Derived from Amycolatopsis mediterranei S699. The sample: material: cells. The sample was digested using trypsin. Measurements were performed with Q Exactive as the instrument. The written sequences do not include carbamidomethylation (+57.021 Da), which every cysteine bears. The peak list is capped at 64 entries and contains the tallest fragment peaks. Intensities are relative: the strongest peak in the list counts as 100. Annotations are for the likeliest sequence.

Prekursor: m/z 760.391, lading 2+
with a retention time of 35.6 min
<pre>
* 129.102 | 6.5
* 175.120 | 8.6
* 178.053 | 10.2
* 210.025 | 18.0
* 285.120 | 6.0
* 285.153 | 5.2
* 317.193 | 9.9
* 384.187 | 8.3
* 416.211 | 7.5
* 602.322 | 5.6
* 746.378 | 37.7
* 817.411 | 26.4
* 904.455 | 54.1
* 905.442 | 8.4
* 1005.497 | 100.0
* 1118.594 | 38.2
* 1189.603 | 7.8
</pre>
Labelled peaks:
y1 +R	175.120
y3 +AA	317.193
y6 +GLD	602.322
y8 +GS	746.378
y9 +A	817.411
y10 +S	904.455
y11 +T	1005.497
y12 +L	1118.594
y13 +A	1189.603
b5-H2O	384.187
a2	129.102
Top candidate: VGSSALTSAGSGLDAAR
Match confidence: firm
Formula: C61H106N20O25 | Monoisotopic mass: 1518.7638 Da | Share of listed intensity explained: 85% | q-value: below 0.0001 | From protein: Glutamate 5-kinase (proB, A0A9R0P328) | Taxon: Amycolatopsis mediterranei | Observed mass: 1518.767 Da | Order not shown by the fragments: V1-S4, G10-S11, G12-D14